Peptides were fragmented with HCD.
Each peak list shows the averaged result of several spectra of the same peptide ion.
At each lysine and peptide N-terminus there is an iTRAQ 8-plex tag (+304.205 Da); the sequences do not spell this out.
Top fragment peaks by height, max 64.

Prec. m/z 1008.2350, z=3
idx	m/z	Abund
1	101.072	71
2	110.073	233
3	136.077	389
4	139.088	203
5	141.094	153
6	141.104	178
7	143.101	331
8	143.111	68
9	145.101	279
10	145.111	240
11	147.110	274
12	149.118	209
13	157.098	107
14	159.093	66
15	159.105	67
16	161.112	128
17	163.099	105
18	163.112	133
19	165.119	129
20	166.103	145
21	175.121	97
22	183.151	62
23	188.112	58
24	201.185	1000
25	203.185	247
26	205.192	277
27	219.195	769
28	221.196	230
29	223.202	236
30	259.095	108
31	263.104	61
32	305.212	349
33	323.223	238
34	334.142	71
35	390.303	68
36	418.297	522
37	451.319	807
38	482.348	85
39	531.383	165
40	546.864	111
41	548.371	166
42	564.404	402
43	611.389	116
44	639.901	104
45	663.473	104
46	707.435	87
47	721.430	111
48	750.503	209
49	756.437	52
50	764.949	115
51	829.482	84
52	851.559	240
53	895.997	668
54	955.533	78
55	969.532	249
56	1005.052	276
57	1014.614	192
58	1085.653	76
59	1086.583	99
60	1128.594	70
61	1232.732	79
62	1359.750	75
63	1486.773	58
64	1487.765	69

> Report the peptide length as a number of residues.
18 residues long.

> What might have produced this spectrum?
1. LLKEEGYSFDFAYTSVLK [99%]

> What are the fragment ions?
136.077 = immonium Y, 259.095 = int EE, 263.104 = int FD, 305.212 = tag ion, 334.142 = int DFA, 390.303 = a1, 418.297 = b1, 451.319 = y1, 482.348 = b3++, 531.383 = b2, 546.864 = b4++, 564.404 = y2, 611.389 = b5++, 639.901 = b6++, 663.473 = y3, 721.430 = b7++, 750.503 = y4, 756.437 = b8-NH3++, 764.949 = b8++, 829.482 = b9-H2O++, 851.559 = y5, 895.997 = b10++, 969.532 = b11++, 1005.052 = b12++, 1014.614 = y6, 1085.653 = y7, 1086.583 = b13++, 1128.594 = b14-NH3++, 1232.732 = y8